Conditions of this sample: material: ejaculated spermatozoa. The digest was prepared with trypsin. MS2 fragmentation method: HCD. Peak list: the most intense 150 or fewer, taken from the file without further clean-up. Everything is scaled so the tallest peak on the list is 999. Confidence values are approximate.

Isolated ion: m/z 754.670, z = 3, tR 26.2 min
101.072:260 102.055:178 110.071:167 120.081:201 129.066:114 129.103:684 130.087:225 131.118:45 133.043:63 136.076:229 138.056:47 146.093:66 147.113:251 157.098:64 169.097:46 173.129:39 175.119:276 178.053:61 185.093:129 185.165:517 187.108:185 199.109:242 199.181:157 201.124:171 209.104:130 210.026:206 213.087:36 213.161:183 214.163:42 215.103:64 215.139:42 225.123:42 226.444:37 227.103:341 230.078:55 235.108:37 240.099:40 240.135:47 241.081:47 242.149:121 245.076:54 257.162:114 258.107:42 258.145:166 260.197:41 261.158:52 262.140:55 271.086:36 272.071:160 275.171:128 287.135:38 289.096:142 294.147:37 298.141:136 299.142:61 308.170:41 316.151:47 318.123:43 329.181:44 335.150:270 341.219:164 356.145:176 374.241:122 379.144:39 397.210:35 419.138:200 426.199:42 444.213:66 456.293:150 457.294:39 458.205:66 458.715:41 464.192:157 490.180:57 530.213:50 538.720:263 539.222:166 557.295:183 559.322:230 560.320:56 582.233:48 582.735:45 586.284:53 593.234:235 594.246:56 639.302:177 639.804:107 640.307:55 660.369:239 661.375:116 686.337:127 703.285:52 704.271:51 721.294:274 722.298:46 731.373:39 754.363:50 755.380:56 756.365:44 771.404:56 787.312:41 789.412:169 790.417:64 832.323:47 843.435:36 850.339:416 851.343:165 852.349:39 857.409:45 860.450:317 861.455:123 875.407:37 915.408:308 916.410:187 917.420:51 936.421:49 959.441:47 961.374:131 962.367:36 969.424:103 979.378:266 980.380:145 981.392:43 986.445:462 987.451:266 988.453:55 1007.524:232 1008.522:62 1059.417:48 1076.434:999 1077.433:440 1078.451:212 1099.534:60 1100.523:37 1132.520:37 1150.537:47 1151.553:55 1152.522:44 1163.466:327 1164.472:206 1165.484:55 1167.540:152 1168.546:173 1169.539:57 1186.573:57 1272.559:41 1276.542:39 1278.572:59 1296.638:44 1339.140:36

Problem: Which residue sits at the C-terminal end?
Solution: Arginine, symbol R.

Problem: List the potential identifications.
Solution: KAEDIENDALSPEEQEEC(cam)R
Est. probability: 0.90

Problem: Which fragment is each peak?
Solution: {"101.072": "Q immonium", "102.055": "E immonium", "133.043": "C(cam) immonium", "175.119": "y(1)", "318.123": "y(2)-NH3", "329.181": "b(3)", "335.150": "y(2)", "356.145": "int(PEE)", "426.199": "b(4)-H2O", "444.213": "b(4)", "458.205": "b(8)++", "464.192": "y(3)", "530.213": "y(8)-NH3++", "538.720": "y(8)++", "539.222": "y(8)++ 13C", "557.295": "b(5)", "582.233": "y(9)++", "582.735": "y(9)++ 13C", "593.234": "y(4)", "686.337": "b(6)", "703.285": "y(5)-H2O", "704.271": "y(5)-NH3", "721.294": "y(5)", "722.298": "y(5) 13C", "832.323": "y(6)-H2O", "850.339": "y(6)", "851.343": "y(6) 13C", "852.349": "y(6) 13C2", "915.408": "b(8)", "916.410": "b(8) 13C", "917.420": "b(8) 13C2", "961.374": "y(7)-H2O", "969.424": "b(9)-NH3", "979.378": "y(7)", "980.380": "y(7) 13C", "981.392": "y(7) 13C2", "986.445": "b(9)", "987.451": "b(9) 13C", "988.453": "b(9) 13C2", "1059.417": "y(8)-NH3", "1076.434": "y(8)", "1077.433": "y(8) 13C", "1099.534": "b(10)", "1163.466": "y(9)", "1164.472": "y(9) 13C", "1165.484": "y(9) 13C2", "1168.546": "b(11)-H2O", "1169.539": "b(11)-H2O 13C", "1276.542": "y(10)"}

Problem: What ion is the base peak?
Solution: m/z 1076.434 is y(8): the last 8 residues (PEEQEECR), charge 1+.

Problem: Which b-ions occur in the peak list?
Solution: b3, b4, b5, b6, b8, b9 and b10.

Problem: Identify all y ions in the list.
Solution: y1, y2, y3, y4, y5, y6, y7, y8, y9 and y10.